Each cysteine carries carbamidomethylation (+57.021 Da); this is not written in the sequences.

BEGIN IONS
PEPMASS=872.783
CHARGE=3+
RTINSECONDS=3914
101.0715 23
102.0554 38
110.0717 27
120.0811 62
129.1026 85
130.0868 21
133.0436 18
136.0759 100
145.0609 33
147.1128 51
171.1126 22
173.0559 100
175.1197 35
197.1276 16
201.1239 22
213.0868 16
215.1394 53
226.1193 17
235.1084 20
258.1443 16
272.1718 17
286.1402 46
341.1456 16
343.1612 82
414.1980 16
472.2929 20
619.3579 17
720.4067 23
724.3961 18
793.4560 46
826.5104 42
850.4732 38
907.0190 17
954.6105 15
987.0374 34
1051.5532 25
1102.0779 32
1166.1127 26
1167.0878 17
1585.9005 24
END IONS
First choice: [+43.0058]-ELGATECINPQDYKKPIQEVLK
Conf.: very high, 99%
PTMs: carbamylation on the N-terminus
Chemical formula: C114H186N30O38S
Calculated monoisotopic mass: 2615.3265 Da
Intensity explained: 73%
Bonds covered: 12 of 21
Measured neutral mass: 2615.327 Da
Order not fixed by the main ion series: P10-K14, P16-L21
Assignments: 147.1128 is y1, 826.5104 is y7, 954.6105 is y8, 1585.9005 is y13, 793.4560 is y13(2+), 850.4732 is y14(2+), 907.0190 is y15(2+), 987.0374 is y16(2+), 1051.5532 is y17(2+), 1102.0779 is y18(2+), 1166.1127 is y20(2+), 173.0559 is b1, 286.1402 is b2, 343.1612 is b3, 414.1980 is b4, 129.1026 is y1-18, 130.0868 is y1-17, 145.0609 is a1, 258.1443 is a2, 171.1126 is int(LG), 226.1193 is int(PQ), 341.1456 is int(PQD), 101.0715 is imm. Q, 102.0554 is imm. E, 133.0436 is imm. C(cam), 136.0759 is imm. Y

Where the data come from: organism=Homo sapiens. Conditions of this sample: material: liver tissue; method: LC-MS/MS, Q Exactive HF. Peptides were produced with trypsin as the protease. Fragmentation by HCD.